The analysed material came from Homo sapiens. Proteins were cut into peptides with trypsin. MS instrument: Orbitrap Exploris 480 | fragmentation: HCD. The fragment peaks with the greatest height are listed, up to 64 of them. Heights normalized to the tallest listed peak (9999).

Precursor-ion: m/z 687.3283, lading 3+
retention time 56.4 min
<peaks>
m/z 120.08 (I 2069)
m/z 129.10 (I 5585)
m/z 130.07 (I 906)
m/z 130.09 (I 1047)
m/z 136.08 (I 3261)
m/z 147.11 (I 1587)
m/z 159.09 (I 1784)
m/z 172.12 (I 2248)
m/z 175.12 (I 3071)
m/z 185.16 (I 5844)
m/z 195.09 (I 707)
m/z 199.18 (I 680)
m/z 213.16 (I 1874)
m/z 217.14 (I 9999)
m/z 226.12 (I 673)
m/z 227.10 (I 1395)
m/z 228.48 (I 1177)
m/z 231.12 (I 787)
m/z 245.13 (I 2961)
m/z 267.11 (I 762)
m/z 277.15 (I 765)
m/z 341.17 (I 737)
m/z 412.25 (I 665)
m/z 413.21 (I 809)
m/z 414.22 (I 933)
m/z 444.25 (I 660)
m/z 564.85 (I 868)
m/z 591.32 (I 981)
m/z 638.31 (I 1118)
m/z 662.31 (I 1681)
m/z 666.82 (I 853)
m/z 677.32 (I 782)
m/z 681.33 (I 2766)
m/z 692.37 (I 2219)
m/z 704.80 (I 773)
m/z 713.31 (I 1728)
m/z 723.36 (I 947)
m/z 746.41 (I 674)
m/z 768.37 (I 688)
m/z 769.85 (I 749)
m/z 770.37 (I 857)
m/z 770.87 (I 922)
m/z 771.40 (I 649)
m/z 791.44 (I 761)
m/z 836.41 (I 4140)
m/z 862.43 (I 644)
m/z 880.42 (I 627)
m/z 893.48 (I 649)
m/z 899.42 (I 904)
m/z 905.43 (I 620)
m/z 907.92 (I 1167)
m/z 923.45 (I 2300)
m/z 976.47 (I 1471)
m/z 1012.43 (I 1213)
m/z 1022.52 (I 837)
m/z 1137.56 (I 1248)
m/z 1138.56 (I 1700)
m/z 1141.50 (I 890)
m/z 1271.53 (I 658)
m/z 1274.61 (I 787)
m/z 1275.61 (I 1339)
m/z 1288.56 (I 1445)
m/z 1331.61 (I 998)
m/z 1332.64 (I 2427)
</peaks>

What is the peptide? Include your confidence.
LRYDEYGDEQVTFTAPR
Est. probability: 0.99

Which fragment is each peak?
{"136.08": "imm(Y)", "175.12": "y1", "681.33": "parent-H2O^3", "692.37": "y6", "120.08": "imm(F)", "1012.43": "b8", "591.32": "y5", "1141.50": "b9", "677.32": "b5", "791.44": "y7", "444.25": "y4"}